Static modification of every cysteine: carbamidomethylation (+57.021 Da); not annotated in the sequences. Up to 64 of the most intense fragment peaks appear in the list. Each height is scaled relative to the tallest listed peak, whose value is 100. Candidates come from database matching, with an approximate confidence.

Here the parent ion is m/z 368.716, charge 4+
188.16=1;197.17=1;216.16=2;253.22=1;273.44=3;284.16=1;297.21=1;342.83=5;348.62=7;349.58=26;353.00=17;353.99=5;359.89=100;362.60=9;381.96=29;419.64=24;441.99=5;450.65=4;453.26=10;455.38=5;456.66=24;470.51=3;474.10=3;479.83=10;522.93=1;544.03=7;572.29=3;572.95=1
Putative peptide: NTIPHTFLHLIR(+10) [0.55]
Peak annotations:
188.16=1 ?;197.17=1 ?;216.16=2 ?;253.22=1 ?;273.44=3 ?;284.16=1 ?;297.21=1 ?;342.83=5 ?;348.62=7 ?;349.58=26 y8^3+;353.00=17 ?;353.99=5 ?;359.89=100 ?;362.60=9 ?;381.96=29 y9^3+;419.64=24 y10^3+;441.99=5 ?;450.65=4 ?;453.26=10 ?;455.38=5 y7^2+;456.66=24 ?;470.51=3 ?;474.10=3 ?;479.83=10 ?;522.93=1 ?;544.03=7 ?;572.29=3 y9^2+;572.95=1 ?

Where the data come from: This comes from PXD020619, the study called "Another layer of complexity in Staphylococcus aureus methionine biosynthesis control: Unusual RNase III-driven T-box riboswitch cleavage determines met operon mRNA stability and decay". This one is from Staphylococcus aureus subsp. aureus str. Newman. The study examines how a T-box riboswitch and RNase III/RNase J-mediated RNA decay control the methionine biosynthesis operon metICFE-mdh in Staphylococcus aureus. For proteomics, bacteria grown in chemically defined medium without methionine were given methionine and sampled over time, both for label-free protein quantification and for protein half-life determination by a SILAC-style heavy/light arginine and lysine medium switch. The sample: strain: Newman; material: cells; medium: chemically defined medium without methionine; treatment: methionine addition after methionine deprivation; dose: 10 mM methionine. The protease used was trypsin. MS2 resolution: low (0.5 m/z tolerance).